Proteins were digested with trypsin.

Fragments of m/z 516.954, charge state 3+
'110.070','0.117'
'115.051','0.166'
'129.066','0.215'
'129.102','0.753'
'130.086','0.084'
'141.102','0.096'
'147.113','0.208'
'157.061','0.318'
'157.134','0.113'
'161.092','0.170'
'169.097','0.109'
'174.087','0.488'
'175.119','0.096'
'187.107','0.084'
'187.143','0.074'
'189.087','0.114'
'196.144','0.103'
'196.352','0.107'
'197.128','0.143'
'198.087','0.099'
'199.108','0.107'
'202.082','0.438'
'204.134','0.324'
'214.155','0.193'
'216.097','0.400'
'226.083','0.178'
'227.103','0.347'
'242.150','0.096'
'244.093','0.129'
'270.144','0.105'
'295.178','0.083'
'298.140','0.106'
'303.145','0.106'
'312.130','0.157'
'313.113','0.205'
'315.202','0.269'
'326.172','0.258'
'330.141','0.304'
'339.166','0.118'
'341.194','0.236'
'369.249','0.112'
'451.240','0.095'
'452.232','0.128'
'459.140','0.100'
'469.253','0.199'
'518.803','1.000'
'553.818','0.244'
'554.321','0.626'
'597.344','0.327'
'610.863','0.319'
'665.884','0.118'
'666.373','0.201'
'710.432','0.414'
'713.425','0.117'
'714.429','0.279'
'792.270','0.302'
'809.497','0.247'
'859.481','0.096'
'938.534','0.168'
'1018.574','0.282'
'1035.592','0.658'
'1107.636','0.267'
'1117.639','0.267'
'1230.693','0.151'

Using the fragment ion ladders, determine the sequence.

Converting the precursor at m/z 516.954 (3+) to neutral mass gives 1547.840 Da.

From the C-terminus, the y series, with water plus one proton (19.018) as its origin:
y1 147.113: +128.095 = K
y2 204.134: +57.021 = G
y3 341.194: +137.060 = H
y4 469.253: +128.059 = Q
y5 597.344: +128.091 = K
y6 710.432: +113.088 = L/I
y7 809.497: +99.065 = V
y8 938.534: +129.037 = E
y9 1035.592: +97.058 = P
Spacing between the final y ion and MH+: 513.26 = a gap, not read here

b ladder as read from the N-terminus, with a proton (1.007) as the base:
b2 202.082: +201.075 = a gap that fits N + S (order open)
b3 330.141: +128.059 = Q

Across the two ladders, b 330.141 to the complement of y 1035.592: 184.12 = a gap that fits A + L/I (order open)

So far the sequence reads [201.075 Da]Q[184.12 Da]PEVLKQHGK, with masses in place of the unread parts. Any L could be I.

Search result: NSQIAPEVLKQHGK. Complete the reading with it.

201.075 = NS (calculated 201.075)
184.12 = IA (calculated 184.121)
Calculated mass 1547.842 Da; observed 1547.840 Da.

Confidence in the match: 99%
Peak annotations: 147.11: y1+, 204.13: y2+, 341.19: y3+, 469.25: y4+, 597.34: y5+, 710.43: y6+, 809.50: y7+, 938.53: y8+, 1035.59: y9+, 553.82: y10++, 202.08: b2+, 330.14: b3+, 129.10: y1-H2O+, 130.09: y1-NH3+, 187.11: y2-NH3+, 451.24: y4-H2O+, 452.23: y4-NH3+, 1018.57: y9-NH3+, 665.88: y12-NH3++, 312.13: b3-H2O+, 313.11: b3-NH3+, 174.09: a2+, 298.14: internal APE, 326.17: internal PEV, 110.07: imm H